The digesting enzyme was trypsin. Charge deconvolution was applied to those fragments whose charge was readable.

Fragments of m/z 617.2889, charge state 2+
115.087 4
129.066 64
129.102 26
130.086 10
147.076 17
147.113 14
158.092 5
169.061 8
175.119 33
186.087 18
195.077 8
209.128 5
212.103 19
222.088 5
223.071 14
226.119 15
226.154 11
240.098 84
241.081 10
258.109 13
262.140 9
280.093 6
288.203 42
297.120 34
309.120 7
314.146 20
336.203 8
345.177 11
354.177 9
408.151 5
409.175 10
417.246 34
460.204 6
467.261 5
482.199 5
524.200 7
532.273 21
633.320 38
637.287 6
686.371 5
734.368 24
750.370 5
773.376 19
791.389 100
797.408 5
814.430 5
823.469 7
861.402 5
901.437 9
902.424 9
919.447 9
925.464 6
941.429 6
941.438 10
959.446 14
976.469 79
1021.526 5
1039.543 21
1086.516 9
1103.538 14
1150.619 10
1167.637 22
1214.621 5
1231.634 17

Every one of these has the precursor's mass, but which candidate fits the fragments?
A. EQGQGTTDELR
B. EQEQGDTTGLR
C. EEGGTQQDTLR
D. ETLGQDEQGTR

A fits best. How many b and y ions does each candidate match? 10 for A, 4 for B, 2 for C and 1 for D.

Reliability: 99%
Matched peaks:
y1 175.119
y2 288.203
y3 417.246
y4 532.273
y5 633.320
y6 734.368
y7 791.389
y8 919.447
y9 976.469
b2 258.109
y1-NH3 158.092
y7-H2O 773.376
y8-H2O 901.437
y8-NH3 902.424
y9-NH3 959.446
y10-H2O 1086.516
b2-H2O 240.098
b2-NH3 241.081
b3-H2O 297.120
b5-H2O 482.199
internal QG 186.087
internal QGQ 314.146